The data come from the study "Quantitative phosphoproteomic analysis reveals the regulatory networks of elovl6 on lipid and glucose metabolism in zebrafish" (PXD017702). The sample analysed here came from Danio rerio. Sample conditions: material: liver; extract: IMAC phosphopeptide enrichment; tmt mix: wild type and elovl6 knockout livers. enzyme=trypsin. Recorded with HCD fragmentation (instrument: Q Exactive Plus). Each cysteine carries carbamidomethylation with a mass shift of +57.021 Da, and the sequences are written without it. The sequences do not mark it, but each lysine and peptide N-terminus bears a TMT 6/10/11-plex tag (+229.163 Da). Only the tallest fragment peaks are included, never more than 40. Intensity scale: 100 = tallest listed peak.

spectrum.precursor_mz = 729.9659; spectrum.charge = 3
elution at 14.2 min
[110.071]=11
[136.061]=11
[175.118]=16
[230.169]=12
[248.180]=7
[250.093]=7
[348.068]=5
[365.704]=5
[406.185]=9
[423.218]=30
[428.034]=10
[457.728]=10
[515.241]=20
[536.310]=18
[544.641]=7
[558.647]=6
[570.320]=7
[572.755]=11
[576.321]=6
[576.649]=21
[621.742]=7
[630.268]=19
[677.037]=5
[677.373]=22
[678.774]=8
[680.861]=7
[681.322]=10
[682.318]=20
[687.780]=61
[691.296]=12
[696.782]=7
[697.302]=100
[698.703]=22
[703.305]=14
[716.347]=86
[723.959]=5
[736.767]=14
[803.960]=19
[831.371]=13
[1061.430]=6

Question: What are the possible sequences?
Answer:
1. SREQDS[Phospho]DDDDPNVACR: 99%

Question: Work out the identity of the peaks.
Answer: y1+ (175.118); y3+ (406.185); y6+ (716.347); y7+ (831.371); y9+ (1061.430); b4++ (365.704); b5++ (423.218); b8++ (621.742); b10++ (736.767); b6-H3PO4++ (457.728); b7-H3PO4++ (515.241); b8-H3PO4++ (572.755); b9-H3PO4++ (630.268); b10-H3PO4++ (687.780); precursor-H3PO4+++ (697.302); precursor-H2O+++ (723.959); cleaved tag (230.169)

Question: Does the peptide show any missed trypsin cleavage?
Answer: 1, namely after R2.